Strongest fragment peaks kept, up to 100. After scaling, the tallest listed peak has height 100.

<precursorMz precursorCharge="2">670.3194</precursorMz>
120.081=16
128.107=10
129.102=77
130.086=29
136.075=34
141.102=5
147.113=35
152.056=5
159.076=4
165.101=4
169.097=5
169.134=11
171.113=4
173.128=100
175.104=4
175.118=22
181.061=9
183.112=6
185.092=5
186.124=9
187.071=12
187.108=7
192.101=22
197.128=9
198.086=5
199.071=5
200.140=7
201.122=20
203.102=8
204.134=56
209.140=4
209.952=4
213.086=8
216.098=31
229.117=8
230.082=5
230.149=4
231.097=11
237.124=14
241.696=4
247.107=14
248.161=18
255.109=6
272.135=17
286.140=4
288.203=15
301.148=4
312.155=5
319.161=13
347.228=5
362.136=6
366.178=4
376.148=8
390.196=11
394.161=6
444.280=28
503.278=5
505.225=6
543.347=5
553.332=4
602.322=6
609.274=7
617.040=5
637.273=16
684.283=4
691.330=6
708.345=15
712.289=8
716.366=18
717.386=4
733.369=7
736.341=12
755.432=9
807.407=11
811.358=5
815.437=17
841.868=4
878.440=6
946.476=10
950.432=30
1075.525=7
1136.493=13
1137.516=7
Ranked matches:
#1 YTEMVNNAEIR, high
Monoisotopic mass: 1338.6238 Da
Cleavages seen: 7 of 10
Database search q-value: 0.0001
Source protein: Ribonucleoside-diphosphate reductase (nrdE, B4EUZ5)
Species: Proteus mirabilis
Observed mass: 1338.624 Da
Explained peaks: Imm-Y = 136.075, y1 = 175.118, a2 = 237.124, b2-H2O = 247.107, y2 = 288.203, b3-H2O = 376.148, b3 = 394.161, y5 = 602.322, y6 = 716.366, y7 = 815.437, y8 = 946.476, y9 = 1075.525
Another precursor seems to contribute: TVTENTEHVIKPDVPVTK [z=3] - y1 = 147.113, b2 = 201.122, y2 = 248.161, y3 = 347.228, y4 = 444.280, y5 = 543.347, y7 = 755.432

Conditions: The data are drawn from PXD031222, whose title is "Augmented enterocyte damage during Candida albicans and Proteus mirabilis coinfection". Species listed for the study: Candida albicans and Proteus mirabilis HI4320. Recorded for this sample: strain: HI4320; medium: KBM cell culture medium; treatment: none (unconditioned medium); time: 5 h. The peptides come from proteins digested with trypsin. MS/MS acquired on Q Exactive HF.